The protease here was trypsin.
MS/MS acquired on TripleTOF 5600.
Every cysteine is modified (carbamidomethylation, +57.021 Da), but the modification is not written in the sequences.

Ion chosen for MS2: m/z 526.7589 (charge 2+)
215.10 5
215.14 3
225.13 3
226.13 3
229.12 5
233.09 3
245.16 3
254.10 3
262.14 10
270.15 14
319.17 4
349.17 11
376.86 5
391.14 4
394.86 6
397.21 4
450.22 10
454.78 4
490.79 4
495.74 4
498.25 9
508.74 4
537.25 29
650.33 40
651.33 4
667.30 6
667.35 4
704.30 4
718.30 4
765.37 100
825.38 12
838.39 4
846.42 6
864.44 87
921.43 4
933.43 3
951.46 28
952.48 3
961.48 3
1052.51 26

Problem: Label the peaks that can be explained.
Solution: y2 +DK at 262.14 | y3 +S at 349.17 | y4 +T at 450.22 | y5 +S at 537.25 | y6 +L at 650.33 | y7 +D at 765.37 | y8 +V at 864.44 | y9 +S at 951.46 | y8-18 at 846.42 | b3-18 at 270.15 | b5-18 at 498.25 | prec at 1052.51 | internal DL at 229.12

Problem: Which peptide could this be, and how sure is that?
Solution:
1. TSVDLSTSDK (confidence 0.99)

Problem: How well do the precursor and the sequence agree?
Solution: That is an error of -0.1 ppm, since the calculated m/z is 526.7589.